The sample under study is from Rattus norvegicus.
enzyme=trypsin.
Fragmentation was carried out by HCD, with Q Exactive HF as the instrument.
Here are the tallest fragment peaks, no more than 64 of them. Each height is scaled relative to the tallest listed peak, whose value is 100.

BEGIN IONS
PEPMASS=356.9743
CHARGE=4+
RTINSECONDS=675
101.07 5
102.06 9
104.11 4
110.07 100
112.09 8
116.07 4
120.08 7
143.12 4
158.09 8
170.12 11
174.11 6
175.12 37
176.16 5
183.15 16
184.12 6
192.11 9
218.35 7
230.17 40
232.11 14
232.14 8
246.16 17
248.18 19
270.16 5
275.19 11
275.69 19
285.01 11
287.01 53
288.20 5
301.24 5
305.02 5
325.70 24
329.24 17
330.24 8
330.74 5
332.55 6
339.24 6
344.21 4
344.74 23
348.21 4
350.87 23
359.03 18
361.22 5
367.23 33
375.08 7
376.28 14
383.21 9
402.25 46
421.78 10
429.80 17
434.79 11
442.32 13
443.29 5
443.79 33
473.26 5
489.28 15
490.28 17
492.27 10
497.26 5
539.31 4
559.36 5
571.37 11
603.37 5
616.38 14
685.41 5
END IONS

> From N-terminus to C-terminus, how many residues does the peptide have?
The peptide is 9 residues long.

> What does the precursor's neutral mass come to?
Taking the proton mass 1.00728 off the m/z and then multiplying by 4 gives 1423.868 Da.

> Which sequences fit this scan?
(+229.16)-TK(+229.16)PTHGIGR
ID confidence: fairly confident

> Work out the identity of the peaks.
{"imm(H)": 110.07, "y4": 402.25, "intact tag": 230.17, "y1": 175.12, "b4^2+": 443.79, "b2^2+": 344.74, "b4-H2O^2+": 434.79, "y2": 232.14, "imm(R-NH3)": 112.09, "y1-NH3": 158.09, "y5^2+": 270.16, "y5": 539.31}

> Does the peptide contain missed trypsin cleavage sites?
Count: 0.